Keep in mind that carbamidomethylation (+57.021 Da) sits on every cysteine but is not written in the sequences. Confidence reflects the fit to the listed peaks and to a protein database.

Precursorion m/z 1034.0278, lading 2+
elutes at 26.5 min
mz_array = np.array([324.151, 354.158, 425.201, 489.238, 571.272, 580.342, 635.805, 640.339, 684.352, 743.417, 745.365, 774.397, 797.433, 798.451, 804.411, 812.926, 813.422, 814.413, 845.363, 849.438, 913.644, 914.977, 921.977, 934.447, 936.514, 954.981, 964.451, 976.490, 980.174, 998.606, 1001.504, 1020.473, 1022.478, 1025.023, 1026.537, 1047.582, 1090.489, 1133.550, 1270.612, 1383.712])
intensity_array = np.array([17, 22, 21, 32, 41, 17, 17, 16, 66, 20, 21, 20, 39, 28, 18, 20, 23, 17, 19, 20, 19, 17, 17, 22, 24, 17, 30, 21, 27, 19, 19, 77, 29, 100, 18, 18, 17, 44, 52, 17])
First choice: ELEAQLLHLSSTQQEANR
Match confidence: probable, 90%
Mods: none; Formula: C86H143N27O32; Theoretical neutral mass: 2066.0392 Da; Explained intensity: 55%; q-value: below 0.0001; Source protein: Ras-related protein Rab-44 (Rab44, Q8CB87); Organism: Mus musculus; Precursor neutral mass: 2066.041 Da; Residues the ladder does not order: E1-A4, S10-T12, E15-R18
Fragment assignments: 425.20 [b4-18], 489.24 [y4], 571.27 [b5], 635.81 [y11^2], 684.35 [b6], 745.37 [y6], 797.43 [b7], 804.41 [y14-17^2], 812.93 [y14^2], 813.42 [y14^2+i], 1020.47 [y9], 1025.02 [p-18^2], 1047.58 [b9], 1133.55 [y10], 1270.61 [y11], 1383.71 [y12]

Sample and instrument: The sample derives from Mus musculus. The study asks how macrophage metabolism and proteome are reprogrammed in two mouse models of beta-globin disorders: Berkeley sickle cell mice (Berk-ss) and beta-thalassemia mice (Hbbth3/+). Both are compared with background C57BL6/J mice. Spleen macrophages, liver macrophages and peripheral blood mononuclear cells were profiled by metabolomics and proteomics. Sample details: material: spleen macrophages; health: beta-thalassemia; genotype: Hbbth3/+ (heterozygous beta1/beta2 globin deletion). Protease used: trypsin. Instrument = timsTOF Pro 2.